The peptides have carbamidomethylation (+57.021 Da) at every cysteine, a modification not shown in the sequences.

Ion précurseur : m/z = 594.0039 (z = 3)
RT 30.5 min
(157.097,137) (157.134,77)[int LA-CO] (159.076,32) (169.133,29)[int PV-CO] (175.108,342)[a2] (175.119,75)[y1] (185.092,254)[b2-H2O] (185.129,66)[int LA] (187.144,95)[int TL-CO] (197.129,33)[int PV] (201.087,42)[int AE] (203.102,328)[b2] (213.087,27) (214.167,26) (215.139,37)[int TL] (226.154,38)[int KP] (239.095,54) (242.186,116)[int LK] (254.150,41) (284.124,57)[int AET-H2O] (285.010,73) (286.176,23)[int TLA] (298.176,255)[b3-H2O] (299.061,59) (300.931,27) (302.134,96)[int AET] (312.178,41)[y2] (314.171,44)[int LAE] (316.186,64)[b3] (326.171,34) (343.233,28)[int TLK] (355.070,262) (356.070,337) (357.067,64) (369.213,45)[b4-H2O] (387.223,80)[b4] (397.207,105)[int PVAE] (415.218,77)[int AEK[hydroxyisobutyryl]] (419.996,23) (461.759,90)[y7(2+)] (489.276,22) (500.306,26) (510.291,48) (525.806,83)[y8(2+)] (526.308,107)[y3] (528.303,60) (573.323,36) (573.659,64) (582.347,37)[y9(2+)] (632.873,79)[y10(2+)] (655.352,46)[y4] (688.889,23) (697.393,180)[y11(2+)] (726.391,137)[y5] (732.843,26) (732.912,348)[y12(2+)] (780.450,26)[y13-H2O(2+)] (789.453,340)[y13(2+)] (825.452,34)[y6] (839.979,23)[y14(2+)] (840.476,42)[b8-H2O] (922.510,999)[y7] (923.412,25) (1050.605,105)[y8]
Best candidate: TTLAETLKPVAEK[hydroxyisobutyryl]HR
Match confidence: 0.90
PTMs: hydroxyisobutyrylation on K13; Theoretical neutral mass: 1778.9890 Da; Intensity explained: 77%; Backbone bonds with an ion: 14 of 14; Precursor neutral mass: 1778.990 Da; Stretches of unproven order: none

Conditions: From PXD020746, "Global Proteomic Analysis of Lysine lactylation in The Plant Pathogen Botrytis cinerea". The sample: organism: Botrytis cinerea; strain: B05.10; material: mycelium; genotype: wild type; medium: YEPD; extract: anti-lactyllysine enriched tryptic peptides. Protease for the digest: trypsin. Mass spectrometer: Q Exactive HF. Fragmentation method: HCD.